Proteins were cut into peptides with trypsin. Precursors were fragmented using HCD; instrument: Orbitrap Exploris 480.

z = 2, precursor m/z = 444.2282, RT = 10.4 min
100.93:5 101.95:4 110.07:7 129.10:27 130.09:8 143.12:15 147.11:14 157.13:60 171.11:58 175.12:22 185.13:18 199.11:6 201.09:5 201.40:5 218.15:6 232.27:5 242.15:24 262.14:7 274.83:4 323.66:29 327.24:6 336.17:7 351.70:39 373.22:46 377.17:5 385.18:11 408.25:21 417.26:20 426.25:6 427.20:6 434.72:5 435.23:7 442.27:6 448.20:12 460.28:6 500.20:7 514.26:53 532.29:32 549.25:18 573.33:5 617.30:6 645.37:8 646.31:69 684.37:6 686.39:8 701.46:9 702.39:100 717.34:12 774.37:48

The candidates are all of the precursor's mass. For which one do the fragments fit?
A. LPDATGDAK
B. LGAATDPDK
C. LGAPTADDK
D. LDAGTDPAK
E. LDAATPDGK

Option C: LGAPTADDK. A count of matched b and y ions gives 3 for A, 8 for B, 11 for C, 3 for D and 2 for E.

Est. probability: 99%
Peak labels:
147.11	y1
262.14	y2
377.17	y3
448.20	y4
549.25	y5
646.31	y6
323.66	y6 2+
717.34	y7
774.37	y8
171.11	b2
242.15	b3
129.10	y1-H2O
130.09	y1-NH3
143.12	a2
435.23	precursor-H2O 2+
385.18	int(PTAD)
500.20	int(PTADD)